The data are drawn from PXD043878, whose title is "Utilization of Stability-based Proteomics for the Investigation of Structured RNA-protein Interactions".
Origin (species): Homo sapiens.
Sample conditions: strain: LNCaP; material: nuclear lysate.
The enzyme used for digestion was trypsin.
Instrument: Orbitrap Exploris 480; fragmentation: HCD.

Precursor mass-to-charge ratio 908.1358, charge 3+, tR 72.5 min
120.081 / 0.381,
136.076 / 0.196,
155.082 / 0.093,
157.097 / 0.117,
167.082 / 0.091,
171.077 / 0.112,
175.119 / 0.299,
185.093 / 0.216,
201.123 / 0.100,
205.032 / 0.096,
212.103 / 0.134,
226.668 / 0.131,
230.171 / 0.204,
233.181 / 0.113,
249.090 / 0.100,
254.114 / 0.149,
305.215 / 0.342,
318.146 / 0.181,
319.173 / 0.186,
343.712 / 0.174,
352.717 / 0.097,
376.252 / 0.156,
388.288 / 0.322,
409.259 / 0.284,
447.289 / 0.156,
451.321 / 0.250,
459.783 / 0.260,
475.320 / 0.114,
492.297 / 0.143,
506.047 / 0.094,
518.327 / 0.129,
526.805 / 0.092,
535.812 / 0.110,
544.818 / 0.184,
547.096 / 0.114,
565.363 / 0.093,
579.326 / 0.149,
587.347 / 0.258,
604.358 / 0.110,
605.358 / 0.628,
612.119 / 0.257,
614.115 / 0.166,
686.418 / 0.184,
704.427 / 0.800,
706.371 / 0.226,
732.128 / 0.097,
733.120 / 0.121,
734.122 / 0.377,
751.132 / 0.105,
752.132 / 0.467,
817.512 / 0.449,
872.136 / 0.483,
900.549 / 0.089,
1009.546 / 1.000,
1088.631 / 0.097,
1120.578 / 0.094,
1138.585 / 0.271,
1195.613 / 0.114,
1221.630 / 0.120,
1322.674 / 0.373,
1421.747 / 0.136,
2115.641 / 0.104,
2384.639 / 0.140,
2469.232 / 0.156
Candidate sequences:
#1 [TMTpro]-AAASVLTTSMVTM[Oxidation]EPGYLFLGSR (prob. 0.55)
#2 [TMTpro]-AAASVLTTSM[Oxidation]VTMEPGYLFLGSR (prob. 0.40)
Neutral mass: 2721.386 Da
What each peak is (first sequence):
immonium F	120.081
immonium Y	136.076
PG internal	155.082
y1	175.119
VT internal	201.123
TM[Oxidation] internal	249.090
whole tag	305.215
SMV internal	318.146
y3	319.173
b1	376.252
b2	447.289
b3	518.327
y5	579.326
b4-H2O	587.347
b4	605.358
b5-H2O	686.418
b5	704.427
b6	817.512
b7-H2O	900.549
y9	1009.546
b9-H2O	1088.631
y10-H2O	1120.578
y10	1138.585
y11-CH4SO	1221.630
y12-CH4SO	1322.674
y13-CH4SO	1421.747